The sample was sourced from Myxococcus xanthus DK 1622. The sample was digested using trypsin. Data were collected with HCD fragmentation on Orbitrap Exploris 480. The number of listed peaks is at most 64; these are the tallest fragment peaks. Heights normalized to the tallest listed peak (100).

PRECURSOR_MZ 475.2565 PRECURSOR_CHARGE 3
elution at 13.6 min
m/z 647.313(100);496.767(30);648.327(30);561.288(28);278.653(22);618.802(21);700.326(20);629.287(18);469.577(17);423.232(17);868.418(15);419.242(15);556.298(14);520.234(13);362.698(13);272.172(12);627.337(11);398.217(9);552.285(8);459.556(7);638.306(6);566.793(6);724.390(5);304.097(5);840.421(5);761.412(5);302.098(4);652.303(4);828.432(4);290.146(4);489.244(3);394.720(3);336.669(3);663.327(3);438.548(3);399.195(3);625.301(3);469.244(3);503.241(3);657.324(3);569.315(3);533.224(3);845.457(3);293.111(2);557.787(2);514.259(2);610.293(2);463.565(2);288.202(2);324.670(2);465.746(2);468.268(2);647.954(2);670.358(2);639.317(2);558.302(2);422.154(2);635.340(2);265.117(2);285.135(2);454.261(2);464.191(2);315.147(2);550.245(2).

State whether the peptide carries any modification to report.
The answer is no.

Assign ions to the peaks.
y2 290.146, y4 520.234, y5 648.327, y5++ 324.670, y6 761.412, y9++ 566.793, b4 550.245, b5 663.327, y9-H2O++ 557.787, y10-H2O++ 639.317, b4-NH3 533.224, a5 635.340, precursor-H2O+++ 469.244, precursor-NH3+++ 469.577

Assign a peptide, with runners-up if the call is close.
KYEEILKTEDR (prob. 0.90)
Probably mixed in: LERDDAPAHFPR [z=3] - y2 272.172, b4 514.259, y4 556.298, y5 627.337, b5 629.287, b6 700.326, y6 724.390